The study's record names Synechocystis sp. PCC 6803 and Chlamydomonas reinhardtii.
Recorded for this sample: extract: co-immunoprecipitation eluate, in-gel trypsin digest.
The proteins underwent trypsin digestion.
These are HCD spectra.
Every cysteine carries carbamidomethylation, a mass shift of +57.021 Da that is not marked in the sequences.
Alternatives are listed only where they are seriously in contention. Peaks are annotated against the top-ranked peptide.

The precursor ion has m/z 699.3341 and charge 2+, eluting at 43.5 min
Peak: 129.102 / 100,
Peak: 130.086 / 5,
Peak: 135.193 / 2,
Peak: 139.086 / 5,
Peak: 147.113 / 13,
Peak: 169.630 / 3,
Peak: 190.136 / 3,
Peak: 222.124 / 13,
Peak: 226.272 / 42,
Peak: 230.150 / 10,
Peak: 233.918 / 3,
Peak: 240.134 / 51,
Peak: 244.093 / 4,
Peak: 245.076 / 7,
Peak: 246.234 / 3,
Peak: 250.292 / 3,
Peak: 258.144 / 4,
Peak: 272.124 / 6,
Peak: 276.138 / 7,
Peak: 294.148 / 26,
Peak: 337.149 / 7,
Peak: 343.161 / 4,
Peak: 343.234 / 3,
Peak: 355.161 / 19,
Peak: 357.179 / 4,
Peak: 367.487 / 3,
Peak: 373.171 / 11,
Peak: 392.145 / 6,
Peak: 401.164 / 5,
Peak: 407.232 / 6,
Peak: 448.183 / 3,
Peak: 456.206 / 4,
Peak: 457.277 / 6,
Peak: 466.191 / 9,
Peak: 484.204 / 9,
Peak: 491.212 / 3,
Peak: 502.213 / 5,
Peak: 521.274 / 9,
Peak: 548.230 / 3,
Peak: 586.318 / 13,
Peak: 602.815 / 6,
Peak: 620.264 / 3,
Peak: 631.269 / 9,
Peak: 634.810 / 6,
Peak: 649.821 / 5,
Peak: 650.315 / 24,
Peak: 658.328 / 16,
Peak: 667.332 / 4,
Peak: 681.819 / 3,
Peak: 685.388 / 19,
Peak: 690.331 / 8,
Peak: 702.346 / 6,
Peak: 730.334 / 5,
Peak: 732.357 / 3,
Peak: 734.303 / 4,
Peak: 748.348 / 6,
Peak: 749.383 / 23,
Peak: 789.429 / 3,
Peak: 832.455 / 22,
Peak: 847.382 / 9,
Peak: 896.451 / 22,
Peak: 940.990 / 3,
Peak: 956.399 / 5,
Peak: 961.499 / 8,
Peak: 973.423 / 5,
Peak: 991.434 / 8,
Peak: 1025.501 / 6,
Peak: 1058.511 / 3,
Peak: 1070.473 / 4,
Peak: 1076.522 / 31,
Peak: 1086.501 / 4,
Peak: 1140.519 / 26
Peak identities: y1-H2O (129.10); y1-NH3 (130.09); y1 (147.11); a2 (230.15); b2-H2O (240.13); internal EN (244.09); internal DE (245.08); b2 (258.14); y2-H2O (276.14); y2 (294.15); internal VEN (343.16); y3-CH4SO (343.23); b3-H2O (355.16); internal ENI (357.18); b3 (373.17); internal DEF (392.15); y3 (407.23); y4-CH4SO (457.28); b4-H2O (484.20); internal DEFV (491.21); b4 (502.21); y4 (521.27); y5-CH4SO (586.32); y10-CH4SO(2+) (602.82); b5-H2O (631.27); y10(2+) (634.81); y5 (650.32); prec-CH4SO(2+) (667.33); y6-CH4SO (685.39); prec-H2O(2+) (690.33); b6-H2O (730.33); y6-NH3 (732.36); b6 (748.35); y6 (749.38); y7-CH4SO (832.46); y7 (896.45); y8-CH4SO (961.50); b8-H2O (973.42); b8 (991.43); y8 (1025.50); y9-CH4SO (1076.52); b9-H2O (1086.50); y9 (1140.52)
First choice: EKDEFVENIM[+15.9949]K
Match probability: 0.99
Could also be: n/a
Elemental formula: C60H96N14O22S
Calculated monoisotopic mass: 1396.6544 Da
Matched intensity: 76%
Protein: glutamate--tRNA ligase (CHLRE_11g467547v5, A8JF35)
Protein positions: 280-290
Taxon: Chlamydomonas reinhardtii
Residues whose order the peaks leave open: none